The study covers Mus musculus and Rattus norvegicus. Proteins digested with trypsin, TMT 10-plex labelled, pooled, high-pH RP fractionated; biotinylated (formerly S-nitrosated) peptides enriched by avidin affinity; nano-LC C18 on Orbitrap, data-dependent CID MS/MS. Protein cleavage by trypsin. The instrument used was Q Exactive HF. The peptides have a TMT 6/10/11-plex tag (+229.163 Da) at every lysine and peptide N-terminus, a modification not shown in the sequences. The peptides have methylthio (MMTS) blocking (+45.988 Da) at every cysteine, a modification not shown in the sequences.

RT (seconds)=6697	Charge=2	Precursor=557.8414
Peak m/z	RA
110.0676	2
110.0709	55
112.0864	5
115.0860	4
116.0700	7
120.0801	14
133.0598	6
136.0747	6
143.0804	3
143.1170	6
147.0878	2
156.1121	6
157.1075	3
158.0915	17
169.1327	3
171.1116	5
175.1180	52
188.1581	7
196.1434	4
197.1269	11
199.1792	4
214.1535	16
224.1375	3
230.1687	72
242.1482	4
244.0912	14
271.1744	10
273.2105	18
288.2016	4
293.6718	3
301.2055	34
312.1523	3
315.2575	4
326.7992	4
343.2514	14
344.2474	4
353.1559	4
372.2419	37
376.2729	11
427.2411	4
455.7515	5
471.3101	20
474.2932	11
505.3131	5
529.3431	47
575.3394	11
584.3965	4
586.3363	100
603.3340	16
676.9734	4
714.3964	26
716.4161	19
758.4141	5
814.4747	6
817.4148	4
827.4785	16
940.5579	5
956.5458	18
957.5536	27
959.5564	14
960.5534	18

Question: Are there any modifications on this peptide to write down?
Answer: None.

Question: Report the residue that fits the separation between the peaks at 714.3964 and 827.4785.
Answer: The gap comes to 113.0821. The residue that fits is leucine or isoleucine (L/I), residue mass 113.0841.

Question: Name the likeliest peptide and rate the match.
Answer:
* AAVDQIIR [0.99]

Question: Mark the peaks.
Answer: b4 at 586.3363, intact tag at 230.1687, y1 at 175.1180, y4 at 529.3431, b2 at 372.2419, b1 at 301.2055, b5 at 714.3964, b3 at 471.3101, a1 at 273.2105, y1-NH3 at 158.0915, b6 at 827.4785, int(QI-CO) at 214.1535, int(DQ) at 244.0912, y2-NH3 at 271.1744, int(AV-CO) at 143.1170, y7 at 814.4747, int(AV) at 171.1116, R-NH3 immonium at 112.0864, b7 at 940.5579, a2 at 344.2474, int(QI) at 242.1482, y2 at 288.2016, y1-H2O at 157.1075

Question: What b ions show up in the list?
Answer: b1, b2, b3, b4, b5, b6 and b7.